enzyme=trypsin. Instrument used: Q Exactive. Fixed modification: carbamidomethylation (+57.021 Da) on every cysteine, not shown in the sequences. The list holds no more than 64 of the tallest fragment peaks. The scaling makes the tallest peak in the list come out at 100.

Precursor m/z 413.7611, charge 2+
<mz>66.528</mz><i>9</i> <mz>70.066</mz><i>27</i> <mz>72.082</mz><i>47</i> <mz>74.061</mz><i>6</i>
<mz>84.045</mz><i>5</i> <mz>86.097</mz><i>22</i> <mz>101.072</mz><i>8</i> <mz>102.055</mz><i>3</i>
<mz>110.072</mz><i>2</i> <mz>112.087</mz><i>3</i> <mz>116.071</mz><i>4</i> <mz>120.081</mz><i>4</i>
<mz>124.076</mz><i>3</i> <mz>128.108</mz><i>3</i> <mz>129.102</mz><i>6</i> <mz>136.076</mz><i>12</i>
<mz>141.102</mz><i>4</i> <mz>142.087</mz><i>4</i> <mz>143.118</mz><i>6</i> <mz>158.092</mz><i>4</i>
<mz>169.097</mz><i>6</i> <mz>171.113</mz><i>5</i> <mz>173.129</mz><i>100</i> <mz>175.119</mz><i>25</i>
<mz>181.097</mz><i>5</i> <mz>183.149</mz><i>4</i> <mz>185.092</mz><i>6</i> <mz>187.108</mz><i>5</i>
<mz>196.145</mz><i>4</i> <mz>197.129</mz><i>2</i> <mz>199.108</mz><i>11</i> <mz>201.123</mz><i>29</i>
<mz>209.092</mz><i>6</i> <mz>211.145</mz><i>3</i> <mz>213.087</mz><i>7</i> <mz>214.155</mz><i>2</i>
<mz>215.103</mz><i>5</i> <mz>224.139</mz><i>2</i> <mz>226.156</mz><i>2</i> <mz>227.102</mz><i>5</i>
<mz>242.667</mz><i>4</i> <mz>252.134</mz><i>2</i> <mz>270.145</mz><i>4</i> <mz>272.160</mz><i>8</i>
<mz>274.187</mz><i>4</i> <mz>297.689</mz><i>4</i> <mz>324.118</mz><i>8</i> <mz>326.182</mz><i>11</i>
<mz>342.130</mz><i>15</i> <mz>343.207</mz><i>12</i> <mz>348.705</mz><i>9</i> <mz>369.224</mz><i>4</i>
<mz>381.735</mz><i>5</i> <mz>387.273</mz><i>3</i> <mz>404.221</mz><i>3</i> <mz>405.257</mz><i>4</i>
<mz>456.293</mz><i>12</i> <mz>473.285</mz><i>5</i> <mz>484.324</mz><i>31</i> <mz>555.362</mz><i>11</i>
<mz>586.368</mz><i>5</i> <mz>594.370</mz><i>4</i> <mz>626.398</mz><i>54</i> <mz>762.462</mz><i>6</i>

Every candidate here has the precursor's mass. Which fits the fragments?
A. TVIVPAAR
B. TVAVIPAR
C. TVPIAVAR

Answer: B, TVAVIPAR.

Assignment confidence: 0.99
Marked peaks: 70.066 imm. P; 72.082 imm. V; 74.061 a_1; 86.097 imm. L/I; 112.087 imm. R-NH3; 141.102 internal PA-CO; 143.118 internal VA-CO; 158.092 y_1-NH3; 169.097 internal PA; 171.113 internal VA; 173.129 a_2; 175.119 y_1; 183.149 internal IP-CO; 201.123 b_2; 211.145 internal IP; 272.160 b_3; 326.182 y_3-NH3; 343.207 y_3; 456.293 y_4; 555.362 y_5; 626.398 y_6